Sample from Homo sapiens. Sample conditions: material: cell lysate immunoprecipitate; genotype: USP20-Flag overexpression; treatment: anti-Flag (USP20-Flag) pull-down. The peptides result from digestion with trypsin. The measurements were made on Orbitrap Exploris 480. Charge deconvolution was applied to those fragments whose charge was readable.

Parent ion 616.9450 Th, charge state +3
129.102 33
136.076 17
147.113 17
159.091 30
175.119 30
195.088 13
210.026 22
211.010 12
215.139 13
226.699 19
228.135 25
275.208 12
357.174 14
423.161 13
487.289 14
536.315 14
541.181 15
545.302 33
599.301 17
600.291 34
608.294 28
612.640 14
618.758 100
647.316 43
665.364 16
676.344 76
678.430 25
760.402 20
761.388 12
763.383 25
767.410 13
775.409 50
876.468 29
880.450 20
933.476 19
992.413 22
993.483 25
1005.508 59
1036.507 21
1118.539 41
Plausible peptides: {"GHGEC[+57.0215]PTTENTETFIR": 0.90}
Modifications: carbamidomethylation on C5; Molecular formula: C76H117N23O29S; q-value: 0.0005; Protein: mRNA-capping enzyme (RNGTT, O60942); Protein positions: 93-108; Order not fixed by the main ion series: G1-H2, G3-C5, P6-E9, N10-T11, T13-I15
What each peak is:
- 175.119: y_1
- 195.088: b_2
- 536.315: y_4
- 541.181: b_5
- 665.364: y_5
- 880.450: y_7